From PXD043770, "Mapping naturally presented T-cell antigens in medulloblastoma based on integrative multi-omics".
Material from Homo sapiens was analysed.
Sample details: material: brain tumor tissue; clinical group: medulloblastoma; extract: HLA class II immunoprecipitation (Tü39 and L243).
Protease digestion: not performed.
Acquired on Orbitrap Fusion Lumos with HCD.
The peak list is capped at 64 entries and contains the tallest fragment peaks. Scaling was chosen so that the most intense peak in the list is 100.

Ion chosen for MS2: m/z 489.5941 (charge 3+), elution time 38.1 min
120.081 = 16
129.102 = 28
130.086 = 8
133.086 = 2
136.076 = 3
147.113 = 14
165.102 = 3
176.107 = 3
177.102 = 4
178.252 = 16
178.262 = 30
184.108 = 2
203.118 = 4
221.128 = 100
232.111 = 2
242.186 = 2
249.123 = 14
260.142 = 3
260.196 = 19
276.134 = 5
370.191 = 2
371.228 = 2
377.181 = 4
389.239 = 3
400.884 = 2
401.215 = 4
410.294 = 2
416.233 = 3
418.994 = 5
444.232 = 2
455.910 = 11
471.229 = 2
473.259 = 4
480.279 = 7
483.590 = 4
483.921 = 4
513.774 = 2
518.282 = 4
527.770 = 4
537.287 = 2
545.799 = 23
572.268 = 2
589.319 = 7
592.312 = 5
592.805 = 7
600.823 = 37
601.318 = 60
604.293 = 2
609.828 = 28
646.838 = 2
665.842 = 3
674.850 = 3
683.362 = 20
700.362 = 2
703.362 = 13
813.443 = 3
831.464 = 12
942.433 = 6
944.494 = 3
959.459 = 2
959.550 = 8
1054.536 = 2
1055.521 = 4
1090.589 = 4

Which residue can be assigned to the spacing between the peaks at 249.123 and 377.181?
The gap comes to 128.058. The residue that fits is glutamine (Q), residue mass 128.059.

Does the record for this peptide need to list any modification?
No, nothing to report.

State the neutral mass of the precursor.
With 1.00728 as the proton mass, (m/z − 1.00728) × 3 = 1465.760 Da.

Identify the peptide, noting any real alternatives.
{"TFQMKKNAEELK": 0.99}

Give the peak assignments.
221.13 a2 | 601.32 y10-NH3^2 | 600.82 y10-H2O^2 | 609.83 y10^2 | 129.10 y1-H2O | 545.80 y9^2 | 683.36 y11^2 | 260.20 y2 | 120.08 immonium F | 147.11 y1 | 249.12 b2 | 703.36 y6 | 455.91 y11^3 | 959.55 y8 | 130.09 y1-NH3 | 480.28 y8^2 | 589.32 y5 | 276.13 FQ internal | 518.28 y4 | 377.18 b3 | 483.92 precursor-NH3^3 | 1090.59 y9 | 483.59 precursor-H2O^3 | 389.24 y3 | 416.23 y7^2 | 674.85 y11-NH3^2 | 260.14 MK internal | 813.44 y7-H2O | 604.29 b10^2 | 371.23 y3-H2O | 242.19 y2-H2O | 537.29 y9-NH3^2